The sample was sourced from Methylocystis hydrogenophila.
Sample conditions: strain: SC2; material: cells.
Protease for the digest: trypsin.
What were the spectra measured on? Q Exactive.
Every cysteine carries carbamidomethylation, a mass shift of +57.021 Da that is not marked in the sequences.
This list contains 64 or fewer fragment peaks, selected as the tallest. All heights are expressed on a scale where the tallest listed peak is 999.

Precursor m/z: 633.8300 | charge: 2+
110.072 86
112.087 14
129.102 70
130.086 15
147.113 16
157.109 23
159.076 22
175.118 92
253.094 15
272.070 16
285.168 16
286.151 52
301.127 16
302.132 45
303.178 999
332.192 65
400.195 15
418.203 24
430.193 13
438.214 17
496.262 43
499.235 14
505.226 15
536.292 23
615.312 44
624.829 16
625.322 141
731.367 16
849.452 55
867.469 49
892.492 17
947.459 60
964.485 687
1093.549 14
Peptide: RLHEAIEDQR
Confidence: 99%
Also possible: none close
Mods: none
Cleavages seen: 5 of 9
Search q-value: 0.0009
Neutral mass: 1265.645 Da
Order not shown by the fragments: R1-L2, H3-E4, A5-E7
Assigned peaks:
ion	m/z
y1	175.12
y2	303.18
y3	418.20
y6	731.37
y8++	499.24
b4	536.29
b7	849.45
b8	964.49
y1-H2O	157.11
y2-H2O	285.17
y2-NH3	286.15
y3-H2O	400.20
b8-NH3	947.46
parent-H2O++	624.83
parent-NH3++	625.32
Imm-H	110.07
Imm-R-NH3	112.09